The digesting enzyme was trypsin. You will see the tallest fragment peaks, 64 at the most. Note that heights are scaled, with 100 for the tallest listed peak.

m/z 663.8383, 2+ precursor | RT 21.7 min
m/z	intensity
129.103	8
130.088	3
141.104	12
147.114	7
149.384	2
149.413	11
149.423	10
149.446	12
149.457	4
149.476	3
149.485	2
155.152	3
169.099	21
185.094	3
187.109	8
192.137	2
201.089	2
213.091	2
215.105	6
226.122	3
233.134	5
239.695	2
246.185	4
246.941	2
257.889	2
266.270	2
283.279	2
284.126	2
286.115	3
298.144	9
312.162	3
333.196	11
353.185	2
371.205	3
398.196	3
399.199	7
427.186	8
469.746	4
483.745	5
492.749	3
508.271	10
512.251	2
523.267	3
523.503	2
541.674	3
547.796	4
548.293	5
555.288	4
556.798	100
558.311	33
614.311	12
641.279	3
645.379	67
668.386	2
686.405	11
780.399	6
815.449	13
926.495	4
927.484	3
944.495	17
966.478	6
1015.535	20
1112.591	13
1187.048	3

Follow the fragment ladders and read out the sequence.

With a charge of 2+, the precursor at m/z 663.8383 amounts to 1325.662 Da as a neutral molecule.

y series, read from the C-terminus, beginning at water plus a proton (19.018):
y1 147.114: +128.096 = K
y2 333.196: +186.082 = W
y4 558.311: +225.115 = a gap that fits P + Q (order open)
y5 686.405: +128.094 = K
y6 815.449: +129.044 = E
y7 944.495: +129.046 = E
y8 1015.535: +71.040 = A
y9 1112.591: +97.056 = P
Gap between the last y ion and the whole peptide (MH+): 214.08 = a gap that fits D + V (order open)

Starting from a proton (1.007), the b series reads from the N-terminus:
b2 215.105: +214.098 = a gap that fits D + V (order open)
b3 312.162: +97.057 = P
b(n) 641.279: +329.117 = a gap that this step does not resolve

Combined: [214.098]PAEEK[225.115]WK. These steps give only the mass of each gap.

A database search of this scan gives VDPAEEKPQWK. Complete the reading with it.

VD weighs 214.095, for the gap of 214.098.
PQ weighs 225.111, for the gap of 225.115.
Whole peptide: calculated 1325.662 Da, measured 1325.662.

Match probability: 99%
Fragment assignments: 556.80: y9 2+, 558.31: y4, 169.10: PA internal, 1015.54: y8, 944.50: y7, 1112.59: y9, 815.45: y6, 141.10: PA-CO internal, 614.31: y10 2+, 686.41: y5, 333.20: y2, 508.27: y8 2+, 298.14: PAE internal, 427.19: PAEE internal, 187.11: a2, 129.10: y1-H2O, 147.11: y1, 215.11: b2, 548.29: y9-H2O 2+ M+1, 547.80: y9-H2O 2+, 555.29: PAEEK internal, 185.09: DP-CO internal, 226.12: PQ internal, 641.28: b6, 130.09: y1-NH3, 312.16: b3, 201.09: AE internal, 284.13: DPA internal, 213.09: DP internal